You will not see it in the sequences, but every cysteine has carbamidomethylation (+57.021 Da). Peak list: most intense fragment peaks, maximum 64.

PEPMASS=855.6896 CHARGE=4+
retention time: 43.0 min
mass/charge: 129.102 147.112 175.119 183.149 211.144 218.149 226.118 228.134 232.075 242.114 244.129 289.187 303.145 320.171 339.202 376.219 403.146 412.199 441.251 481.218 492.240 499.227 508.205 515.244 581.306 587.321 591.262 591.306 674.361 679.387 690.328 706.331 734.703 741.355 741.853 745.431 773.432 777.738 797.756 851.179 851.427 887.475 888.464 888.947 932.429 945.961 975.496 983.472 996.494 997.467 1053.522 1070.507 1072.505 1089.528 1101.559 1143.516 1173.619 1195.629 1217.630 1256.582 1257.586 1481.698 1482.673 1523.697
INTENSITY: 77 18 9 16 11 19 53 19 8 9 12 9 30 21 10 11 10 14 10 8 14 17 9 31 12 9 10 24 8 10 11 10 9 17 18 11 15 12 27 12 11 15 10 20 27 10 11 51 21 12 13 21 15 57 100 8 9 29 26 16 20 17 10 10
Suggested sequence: YRPLGSVNSDKPLTNPRPPSVGGPPEDSGASAAK isolated at M+1
Estimated confidence: 0.90
Mods: none | Explained intensity: 59% | From protein: PALM2-AKAP2 fusion protein (PALM2AKAP2, Q9Y2D5) | Taxon: Homo sapiens | Observed mass: 3418.729 Da (M+1 peak)
Peak assignments:
  129.102 y1-H2O
  147.112 y1
  183.149 internal-PL-CO
  211.144 internal-PL
  218.149 y2
  244.129 y6-NH3++
  289.187 y3
  303.145 b2-NH3
  320.171 b2
  376.219 y4
  515.244 y11++
  587.321 b5
  591.306 y7
  674.361 b6
  679.387 internal-PLTNPR
  706.331 y8
  734.703 y23+++
  745.431 a7
  773.432 b7
  851.179 prec-NH3++++
  851.427 prec-NH3++++ iso1
  887.475 b8
  888.947 y19++
  932.429 y10
  945.961 y20++
  996.494 y21++
  1072.505 b10-NH3
  1089.528 b10
  1101.559 y23++
  1143.516 y13
  1195.629 b23++
  1217.630 b11

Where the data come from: Sample organism: Homo sapiens. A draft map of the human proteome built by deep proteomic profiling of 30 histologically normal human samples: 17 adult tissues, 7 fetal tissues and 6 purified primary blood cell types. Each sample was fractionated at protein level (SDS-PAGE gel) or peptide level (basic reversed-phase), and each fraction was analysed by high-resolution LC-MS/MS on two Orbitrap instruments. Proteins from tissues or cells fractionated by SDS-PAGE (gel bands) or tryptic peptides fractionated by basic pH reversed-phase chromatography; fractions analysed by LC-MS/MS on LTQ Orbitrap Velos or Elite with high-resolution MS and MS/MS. Recorded for this sample: clinical group: histologically normal; time: adult; material: B cells; extract: basic reversed-phase peptide fractionation; method: basic reversed-phase fractionation, LTQ Orbitrap Elite; fraction: 07. Ions fragmented via HCD.